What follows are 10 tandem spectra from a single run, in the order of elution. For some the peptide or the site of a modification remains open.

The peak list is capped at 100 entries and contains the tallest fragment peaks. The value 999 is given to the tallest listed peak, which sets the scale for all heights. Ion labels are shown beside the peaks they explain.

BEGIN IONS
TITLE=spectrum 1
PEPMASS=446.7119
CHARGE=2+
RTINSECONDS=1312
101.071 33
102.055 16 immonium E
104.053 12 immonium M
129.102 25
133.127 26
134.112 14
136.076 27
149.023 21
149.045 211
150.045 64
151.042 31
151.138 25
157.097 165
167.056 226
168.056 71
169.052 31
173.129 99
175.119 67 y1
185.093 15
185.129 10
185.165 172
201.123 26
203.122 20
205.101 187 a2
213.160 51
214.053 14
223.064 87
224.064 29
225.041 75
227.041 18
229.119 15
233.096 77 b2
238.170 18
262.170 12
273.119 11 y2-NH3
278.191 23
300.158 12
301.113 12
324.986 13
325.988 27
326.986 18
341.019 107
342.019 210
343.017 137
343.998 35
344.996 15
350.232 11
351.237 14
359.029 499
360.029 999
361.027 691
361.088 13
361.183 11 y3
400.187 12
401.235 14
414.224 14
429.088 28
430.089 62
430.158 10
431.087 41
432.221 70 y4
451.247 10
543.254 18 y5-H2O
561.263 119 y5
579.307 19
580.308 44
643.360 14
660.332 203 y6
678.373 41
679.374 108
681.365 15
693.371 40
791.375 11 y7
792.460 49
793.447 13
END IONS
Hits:
- TMVEAADR: 90%
Share of listed intensity explained: 14%
Cleavages seen: 6 of 7
Stretches of unproven order: A6-D7

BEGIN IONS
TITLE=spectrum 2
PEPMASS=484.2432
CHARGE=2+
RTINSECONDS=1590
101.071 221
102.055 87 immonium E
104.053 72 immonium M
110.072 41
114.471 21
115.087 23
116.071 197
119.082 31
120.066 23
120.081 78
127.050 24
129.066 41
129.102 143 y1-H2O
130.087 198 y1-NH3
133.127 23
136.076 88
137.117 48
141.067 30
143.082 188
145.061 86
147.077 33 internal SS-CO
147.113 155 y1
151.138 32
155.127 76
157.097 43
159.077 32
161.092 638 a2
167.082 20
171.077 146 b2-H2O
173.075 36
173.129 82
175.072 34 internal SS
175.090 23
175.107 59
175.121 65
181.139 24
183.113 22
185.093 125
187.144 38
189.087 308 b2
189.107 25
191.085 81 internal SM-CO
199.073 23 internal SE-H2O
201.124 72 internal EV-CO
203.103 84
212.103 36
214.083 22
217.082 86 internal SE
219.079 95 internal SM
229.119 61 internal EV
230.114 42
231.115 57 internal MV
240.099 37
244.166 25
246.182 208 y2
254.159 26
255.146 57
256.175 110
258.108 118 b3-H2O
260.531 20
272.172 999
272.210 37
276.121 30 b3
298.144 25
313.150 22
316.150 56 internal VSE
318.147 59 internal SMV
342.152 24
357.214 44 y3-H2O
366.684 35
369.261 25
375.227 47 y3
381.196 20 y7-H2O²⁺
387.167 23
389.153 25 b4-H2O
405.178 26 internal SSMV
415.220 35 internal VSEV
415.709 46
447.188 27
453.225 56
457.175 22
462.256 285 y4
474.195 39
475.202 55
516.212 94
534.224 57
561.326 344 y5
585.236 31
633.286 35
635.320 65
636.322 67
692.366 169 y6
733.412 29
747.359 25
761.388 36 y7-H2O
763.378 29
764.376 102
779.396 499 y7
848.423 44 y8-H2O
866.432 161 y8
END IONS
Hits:
- TSSMVSEVK: 99%
Share of listed intensity explained: 51%
Cleavages seen: 8 of 8
Stretches of unproven order: none

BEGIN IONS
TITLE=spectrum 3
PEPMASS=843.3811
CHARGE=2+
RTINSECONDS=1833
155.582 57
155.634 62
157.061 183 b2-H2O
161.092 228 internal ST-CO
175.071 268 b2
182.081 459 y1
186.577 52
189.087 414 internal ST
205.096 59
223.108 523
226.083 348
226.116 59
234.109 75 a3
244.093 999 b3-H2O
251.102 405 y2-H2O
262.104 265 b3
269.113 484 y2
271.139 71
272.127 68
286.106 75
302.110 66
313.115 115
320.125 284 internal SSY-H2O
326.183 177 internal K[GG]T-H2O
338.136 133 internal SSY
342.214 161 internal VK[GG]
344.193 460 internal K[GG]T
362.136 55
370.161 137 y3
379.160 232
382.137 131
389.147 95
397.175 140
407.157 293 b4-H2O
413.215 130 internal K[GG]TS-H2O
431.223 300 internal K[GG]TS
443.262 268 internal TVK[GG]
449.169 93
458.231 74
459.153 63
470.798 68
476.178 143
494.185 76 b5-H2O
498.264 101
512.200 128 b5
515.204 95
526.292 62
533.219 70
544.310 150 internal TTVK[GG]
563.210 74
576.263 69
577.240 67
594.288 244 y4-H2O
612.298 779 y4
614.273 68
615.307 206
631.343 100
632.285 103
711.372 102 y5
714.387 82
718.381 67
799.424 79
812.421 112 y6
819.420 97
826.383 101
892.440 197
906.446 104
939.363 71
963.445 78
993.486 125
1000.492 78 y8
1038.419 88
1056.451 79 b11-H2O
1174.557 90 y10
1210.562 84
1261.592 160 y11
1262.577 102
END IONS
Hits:
- SSSYSSSSTTVK[GG]TSY: 99%
Share of listed intensity explained: 62%
Cleavages seen: 11 of 14
Stretches of unproven order: S8-T9

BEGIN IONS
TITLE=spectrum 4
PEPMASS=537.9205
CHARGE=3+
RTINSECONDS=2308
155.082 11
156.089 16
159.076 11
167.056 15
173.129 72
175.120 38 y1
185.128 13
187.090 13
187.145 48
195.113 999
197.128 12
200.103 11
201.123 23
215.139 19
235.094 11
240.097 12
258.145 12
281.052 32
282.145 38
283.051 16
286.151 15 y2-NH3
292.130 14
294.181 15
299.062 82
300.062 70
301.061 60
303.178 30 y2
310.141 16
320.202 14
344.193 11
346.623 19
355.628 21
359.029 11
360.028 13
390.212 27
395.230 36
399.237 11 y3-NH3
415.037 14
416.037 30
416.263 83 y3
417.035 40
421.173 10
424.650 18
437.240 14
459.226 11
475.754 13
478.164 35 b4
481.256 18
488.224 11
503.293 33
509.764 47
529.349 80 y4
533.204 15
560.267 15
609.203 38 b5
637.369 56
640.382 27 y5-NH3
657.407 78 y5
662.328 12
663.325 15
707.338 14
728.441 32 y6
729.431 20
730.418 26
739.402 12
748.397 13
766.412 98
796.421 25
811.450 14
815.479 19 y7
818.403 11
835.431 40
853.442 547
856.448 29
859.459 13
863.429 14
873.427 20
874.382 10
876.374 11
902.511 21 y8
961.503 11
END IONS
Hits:
- TM[Oxidation]DNMTSSAQIIQR: 55%
- TMDNM[Oxidation]TSSAQIIQR: 30%

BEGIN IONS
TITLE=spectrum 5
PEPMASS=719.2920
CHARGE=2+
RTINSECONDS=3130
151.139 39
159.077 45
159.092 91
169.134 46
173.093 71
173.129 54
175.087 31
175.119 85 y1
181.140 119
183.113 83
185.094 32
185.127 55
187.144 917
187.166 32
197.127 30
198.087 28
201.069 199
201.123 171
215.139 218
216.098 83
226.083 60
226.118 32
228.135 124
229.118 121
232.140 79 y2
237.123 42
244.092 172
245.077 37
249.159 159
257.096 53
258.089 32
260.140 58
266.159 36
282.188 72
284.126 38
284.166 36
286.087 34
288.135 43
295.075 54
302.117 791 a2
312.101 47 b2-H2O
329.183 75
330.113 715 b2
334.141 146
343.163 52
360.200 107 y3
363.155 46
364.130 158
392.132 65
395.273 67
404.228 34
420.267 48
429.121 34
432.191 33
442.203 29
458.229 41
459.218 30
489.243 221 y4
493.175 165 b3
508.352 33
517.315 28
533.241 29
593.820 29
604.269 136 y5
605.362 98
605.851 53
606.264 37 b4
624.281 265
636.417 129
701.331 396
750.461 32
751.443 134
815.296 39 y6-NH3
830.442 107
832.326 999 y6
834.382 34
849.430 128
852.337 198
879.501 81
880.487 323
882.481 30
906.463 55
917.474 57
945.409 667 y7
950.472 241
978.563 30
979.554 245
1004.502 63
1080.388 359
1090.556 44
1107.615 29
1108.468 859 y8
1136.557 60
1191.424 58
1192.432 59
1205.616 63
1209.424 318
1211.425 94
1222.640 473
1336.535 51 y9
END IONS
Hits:
- TC[+125.0477]YIC[+125.0477]DEQGR: 90%

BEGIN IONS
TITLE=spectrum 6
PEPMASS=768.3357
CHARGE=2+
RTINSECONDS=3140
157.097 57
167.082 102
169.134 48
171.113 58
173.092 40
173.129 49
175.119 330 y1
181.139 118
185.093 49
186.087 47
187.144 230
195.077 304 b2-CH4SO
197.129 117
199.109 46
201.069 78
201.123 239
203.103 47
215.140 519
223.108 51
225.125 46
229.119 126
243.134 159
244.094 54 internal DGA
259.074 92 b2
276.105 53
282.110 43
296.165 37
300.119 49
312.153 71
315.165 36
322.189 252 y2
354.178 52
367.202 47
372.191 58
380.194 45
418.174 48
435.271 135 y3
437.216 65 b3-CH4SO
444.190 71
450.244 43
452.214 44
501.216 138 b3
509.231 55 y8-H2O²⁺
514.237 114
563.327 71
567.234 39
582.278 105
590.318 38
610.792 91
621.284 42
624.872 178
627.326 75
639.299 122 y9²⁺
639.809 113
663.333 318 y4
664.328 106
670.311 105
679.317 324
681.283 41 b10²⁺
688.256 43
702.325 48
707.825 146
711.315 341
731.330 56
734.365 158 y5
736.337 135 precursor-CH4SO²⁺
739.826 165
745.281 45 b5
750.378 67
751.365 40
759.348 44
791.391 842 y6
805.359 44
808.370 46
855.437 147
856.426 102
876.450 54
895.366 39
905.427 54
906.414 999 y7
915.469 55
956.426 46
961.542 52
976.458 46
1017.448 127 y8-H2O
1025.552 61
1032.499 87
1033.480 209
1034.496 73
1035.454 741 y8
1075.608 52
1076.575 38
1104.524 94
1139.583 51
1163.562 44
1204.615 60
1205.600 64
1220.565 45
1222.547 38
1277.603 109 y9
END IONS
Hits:
- [-17.0265]-QM[+15.9949]K[+114.0429]EDGAC[+125.0477]LFR: 90%

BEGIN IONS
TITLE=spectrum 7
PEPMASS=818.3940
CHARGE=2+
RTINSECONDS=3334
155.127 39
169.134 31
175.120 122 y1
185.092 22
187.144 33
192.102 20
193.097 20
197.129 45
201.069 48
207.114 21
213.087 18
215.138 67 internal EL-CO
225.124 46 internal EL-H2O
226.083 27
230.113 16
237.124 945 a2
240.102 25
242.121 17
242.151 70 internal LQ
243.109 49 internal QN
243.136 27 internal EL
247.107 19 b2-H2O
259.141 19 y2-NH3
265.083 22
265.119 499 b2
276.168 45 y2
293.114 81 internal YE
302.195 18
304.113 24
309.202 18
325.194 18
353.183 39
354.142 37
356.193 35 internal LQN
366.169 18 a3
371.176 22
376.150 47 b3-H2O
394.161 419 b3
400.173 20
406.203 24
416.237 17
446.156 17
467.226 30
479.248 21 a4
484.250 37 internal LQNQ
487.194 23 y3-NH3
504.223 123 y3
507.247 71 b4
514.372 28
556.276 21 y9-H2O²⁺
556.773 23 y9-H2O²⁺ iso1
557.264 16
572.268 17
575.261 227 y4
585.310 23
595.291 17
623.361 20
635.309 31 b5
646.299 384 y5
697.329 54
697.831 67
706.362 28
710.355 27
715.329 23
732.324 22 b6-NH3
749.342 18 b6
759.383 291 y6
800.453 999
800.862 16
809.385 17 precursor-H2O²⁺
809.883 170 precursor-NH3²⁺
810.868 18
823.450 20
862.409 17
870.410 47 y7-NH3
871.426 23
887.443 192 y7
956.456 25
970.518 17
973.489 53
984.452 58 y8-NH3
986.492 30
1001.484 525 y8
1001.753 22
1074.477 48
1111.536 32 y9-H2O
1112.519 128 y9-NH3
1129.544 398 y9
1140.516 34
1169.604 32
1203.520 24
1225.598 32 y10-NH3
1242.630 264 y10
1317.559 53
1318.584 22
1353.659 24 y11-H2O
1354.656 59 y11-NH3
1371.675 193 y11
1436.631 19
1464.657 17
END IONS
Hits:
- TYELQNQLAAC[+125.0477]TR: 90%

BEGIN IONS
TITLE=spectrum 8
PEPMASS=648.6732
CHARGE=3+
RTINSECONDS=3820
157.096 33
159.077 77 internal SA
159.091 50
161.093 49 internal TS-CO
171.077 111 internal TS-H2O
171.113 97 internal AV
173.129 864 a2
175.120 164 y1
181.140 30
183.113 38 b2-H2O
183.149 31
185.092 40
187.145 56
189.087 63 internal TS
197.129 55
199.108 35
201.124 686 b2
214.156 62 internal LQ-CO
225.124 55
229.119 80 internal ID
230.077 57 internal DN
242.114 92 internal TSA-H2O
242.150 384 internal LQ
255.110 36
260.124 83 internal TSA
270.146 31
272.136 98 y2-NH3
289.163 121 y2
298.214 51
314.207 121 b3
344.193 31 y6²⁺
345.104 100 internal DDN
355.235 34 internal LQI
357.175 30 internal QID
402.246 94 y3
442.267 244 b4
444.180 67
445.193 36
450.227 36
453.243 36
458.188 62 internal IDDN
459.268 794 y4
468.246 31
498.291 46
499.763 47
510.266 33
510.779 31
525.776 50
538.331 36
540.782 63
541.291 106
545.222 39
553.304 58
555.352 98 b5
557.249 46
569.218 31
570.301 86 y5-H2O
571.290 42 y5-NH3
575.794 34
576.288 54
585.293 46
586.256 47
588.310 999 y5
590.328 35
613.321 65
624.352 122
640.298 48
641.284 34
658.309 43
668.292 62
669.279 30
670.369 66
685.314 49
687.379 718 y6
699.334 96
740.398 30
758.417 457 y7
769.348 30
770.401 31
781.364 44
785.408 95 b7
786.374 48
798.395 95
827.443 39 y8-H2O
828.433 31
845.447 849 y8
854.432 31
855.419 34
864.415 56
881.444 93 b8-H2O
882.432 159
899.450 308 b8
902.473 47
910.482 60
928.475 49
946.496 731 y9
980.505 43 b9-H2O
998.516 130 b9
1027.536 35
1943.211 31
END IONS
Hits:
- TVLQIDDNVTSAVEGINR: 99%
Share of listed intensity explained: 76%
Cleavages seen: 15 of 17
Stretches of unproven order: T1-V2

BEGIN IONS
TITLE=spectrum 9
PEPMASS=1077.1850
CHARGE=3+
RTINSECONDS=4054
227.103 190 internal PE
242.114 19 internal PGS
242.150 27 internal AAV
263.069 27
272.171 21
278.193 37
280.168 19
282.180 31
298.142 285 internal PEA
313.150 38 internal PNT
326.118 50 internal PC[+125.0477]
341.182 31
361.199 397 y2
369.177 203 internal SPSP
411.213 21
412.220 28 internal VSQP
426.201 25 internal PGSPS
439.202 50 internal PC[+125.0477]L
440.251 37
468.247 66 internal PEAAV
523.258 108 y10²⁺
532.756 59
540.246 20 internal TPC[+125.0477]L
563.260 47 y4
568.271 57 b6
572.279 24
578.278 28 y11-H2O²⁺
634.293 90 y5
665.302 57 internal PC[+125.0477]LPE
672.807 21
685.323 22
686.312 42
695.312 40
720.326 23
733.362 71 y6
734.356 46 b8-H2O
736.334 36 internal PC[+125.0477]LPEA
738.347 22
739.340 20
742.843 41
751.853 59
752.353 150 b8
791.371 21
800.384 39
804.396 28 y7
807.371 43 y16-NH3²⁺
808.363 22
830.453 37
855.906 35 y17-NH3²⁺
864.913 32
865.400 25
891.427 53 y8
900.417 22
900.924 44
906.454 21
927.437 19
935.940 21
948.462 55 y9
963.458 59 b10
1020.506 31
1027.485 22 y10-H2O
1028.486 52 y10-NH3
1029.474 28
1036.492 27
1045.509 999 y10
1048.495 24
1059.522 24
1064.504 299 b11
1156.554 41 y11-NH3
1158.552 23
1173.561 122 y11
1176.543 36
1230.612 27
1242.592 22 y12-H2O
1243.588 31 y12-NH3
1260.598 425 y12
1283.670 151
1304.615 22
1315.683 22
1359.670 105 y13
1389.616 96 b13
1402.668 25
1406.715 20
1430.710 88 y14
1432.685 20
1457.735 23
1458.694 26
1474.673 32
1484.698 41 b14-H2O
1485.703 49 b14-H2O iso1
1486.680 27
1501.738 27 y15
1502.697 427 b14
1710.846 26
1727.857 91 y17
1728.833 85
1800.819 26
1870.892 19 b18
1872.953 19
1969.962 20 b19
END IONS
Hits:
- TPQPGSPSPNTPC[+125.0477]LPEAAVSQPGSAVASDWR: 85%

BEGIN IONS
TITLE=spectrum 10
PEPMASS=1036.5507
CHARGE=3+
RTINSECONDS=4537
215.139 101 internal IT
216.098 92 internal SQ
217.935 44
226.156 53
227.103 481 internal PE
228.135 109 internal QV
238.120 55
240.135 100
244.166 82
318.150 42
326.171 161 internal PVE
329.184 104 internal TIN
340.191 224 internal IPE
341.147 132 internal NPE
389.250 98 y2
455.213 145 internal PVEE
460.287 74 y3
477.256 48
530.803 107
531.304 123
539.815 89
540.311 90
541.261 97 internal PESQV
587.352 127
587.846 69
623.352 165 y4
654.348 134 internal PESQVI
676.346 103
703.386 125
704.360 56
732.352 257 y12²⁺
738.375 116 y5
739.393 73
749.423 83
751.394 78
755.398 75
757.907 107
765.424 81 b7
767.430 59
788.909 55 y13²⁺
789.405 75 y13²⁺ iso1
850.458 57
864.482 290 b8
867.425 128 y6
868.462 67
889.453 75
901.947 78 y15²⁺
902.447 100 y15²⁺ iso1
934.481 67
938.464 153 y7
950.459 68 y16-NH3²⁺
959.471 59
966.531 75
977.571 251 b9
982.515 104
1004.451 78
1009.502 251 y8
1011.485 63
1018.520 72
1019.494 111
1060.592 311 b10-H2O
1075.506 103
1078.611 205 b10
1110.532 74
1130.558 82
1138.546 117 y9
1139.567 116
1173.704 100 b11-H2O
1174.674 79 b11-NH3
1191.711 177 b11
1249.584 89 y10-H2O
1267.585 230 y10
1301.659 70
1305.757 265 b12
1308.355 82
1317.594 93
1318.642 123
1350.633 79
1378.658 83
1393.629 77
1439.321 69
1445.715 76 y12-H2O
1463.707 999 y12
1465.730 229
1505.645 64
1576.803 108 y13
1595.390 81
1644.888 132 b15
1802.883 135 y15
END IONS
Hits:
- LPIPESQVITINPELPVEEAAEDYAK[GG]K: 99%
Share of listed intensity explained: 64%
Cleavages seen: 17 of 26
Stretches of unproven order: L1-Q7, P13-E14, P16-V17, K26-K27

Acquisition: The sample comes from Homo sapiens. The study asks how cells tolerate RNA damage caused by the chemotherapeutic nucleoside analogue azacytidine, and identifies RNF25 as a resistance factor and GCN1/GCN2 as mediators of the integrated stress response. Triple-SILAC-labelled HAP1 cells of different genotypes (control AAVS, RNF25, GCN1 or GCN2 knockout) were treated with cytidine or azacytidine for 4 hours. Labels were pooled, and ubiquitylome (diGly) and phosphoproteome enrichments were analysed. Sample conditions: strain: HAP1; material: cells; dose: 5 µM; time: 4 hours; extract: diGly (ubiquitin remnant) peptide enrichment. The digestion used trypsin. Fragmentation by HCD; spectra measured on Q Exactive Plus.